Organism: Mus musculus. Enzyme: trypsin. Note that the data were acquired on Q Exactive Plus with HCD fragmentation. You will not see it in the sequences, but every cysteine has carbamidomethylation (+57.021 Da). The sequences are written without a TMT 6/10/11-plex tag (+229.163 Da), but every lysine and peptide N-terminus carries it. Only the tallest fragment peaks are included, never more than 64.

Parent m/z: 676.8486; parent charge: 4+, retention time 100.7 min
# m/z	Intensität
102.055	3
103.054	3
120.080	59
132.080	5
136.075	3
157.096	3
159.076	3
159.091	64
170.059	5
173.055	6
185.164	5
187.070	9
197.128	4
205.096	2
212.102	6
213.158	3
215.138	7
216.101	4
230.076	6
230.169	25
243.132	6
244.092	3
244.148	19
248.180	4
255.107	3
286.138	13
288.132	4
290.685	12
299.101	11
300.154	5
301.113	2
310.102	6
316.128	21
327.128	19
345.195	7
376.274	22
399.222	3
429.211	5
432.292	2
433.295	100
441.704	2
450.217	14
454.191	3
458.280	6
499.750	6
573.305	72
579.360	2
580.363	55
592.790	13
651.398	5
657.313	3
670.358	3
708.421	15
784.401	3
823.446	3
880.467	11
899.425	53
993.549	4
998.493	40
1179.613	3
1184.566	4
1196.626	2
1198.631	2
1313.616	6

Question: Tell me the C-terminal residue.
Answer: Residue: lysine (K).

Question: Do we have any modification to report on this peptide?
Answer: None to report.

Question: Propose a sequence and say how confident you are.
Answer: DLDPNDVWEIVGELGDGAFGK (confidence 99%)

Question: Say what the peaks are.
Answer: imm. E (102.055); imm. F (120.080); internal-VG (157.096); internal-GE-CO (159.076); imm. W (159.091); internal-GD (173.055); internal-IV-CO (185.164); internal-GE (187.070); internal-FG (205.096); internal-PN (212.102); internal-IV (213.158); internal-EI-CO (215.138); internal-ND (230.076); cleaved tag (230.169); internal-EI (243.132); internal-DGA (244.092); internal-VGE (286.138); internal-WE-CO (288.132); y3++ (290.685); internal-GEL (300.154); internal-GDGA (301.113); internal-WE (316.128); internal-DPN (327.128); b1 (345.195); y1 (376.274); internal-EIVG (399.222); internal-WEI (429.211); y2 (433.295); b2 (458.280); b3 (573.305); y3 (580.363); y4 (651.398); b4 (670.358); y5 (708.421); b5 (784.401); y6 (823.446); y7 (880.467); b6 (899.425); y8 (993.549); b7 (998.493); y10 (1179.613); b8 (1184.566); b9 (1313.616)

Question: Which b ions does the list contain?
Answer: b1, b2, b3, b4, b5, b6, b7, b8 and b9.

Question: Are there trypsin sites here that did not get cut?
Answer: Missed sites: 0.

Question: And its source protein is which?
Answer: Serine/threonine-protein kinase 10 (Stk10, O55098), residues 29 to 49.